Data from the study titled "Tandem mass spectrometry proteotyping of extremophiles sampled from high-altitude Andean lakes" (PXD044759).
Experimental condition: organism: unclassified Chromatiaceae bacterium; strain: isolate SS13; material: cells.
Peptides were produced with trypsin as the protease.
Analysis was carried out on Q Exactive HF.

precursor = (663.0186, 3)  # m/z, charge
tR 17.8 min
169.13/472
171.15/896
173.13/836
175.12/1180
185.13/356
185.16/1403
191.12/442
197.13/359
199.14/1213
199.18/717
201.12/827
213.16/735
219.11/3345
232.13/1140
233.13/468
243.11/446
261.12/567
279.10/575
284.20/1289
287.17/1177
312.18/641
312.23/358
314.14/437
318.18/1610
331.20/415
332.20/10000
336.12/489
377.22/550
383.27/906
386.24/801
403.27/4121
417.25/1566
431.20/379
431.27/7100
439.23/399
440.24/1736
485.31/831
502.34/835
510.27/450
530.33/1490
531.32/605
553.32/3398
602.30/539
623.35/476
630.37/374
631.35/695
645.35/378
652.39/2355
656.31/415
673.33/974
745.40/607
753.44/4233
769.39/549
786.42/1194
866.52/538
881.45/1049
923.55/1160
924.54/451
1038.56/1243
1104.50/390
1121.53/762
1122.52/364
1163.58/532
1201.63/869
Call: YPVNQALYDGLTVLQHR (99%)
Theoretical neutral mass: 1986.0323 Da | Error: +0.8 ppm | Explained intensity: 56% | Cleavages seen: 13 of 16 | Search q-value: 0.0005
Fragment ions:
internal PV-CO: 169.13
internal TV-CO: 173.13
y1: 175.12
internal AL: 185.13
internal VL-CO: 185.16
internal PV: 197.13
internal TV: 201.12
internal VL: 213.16
a2: 233.13
b2-H2O: 243.11
b2: 261.12
internal YD: 279.10
y2: 312.18
y5-NH3²⁺: 318.18
a3: 332.20
internal YDG: 336.12
y6²⁺: 377.22
internal PVNQ: 439.23
y3: 440.24
internal PVNQA: 510.27
y4: 553.32
b5: 602.30
internal PVNQAL: 623.35
y5: 652.39
b6-NH3: 656.31
b6: 673.33
y6: 753.44
b7-NH3: 769.39
b7: 786.42
y7: 866.52
y8: 923.55
y9: 1038.56
b10-NH3: 1104.50
b10: 1121.53
y10: 1201.63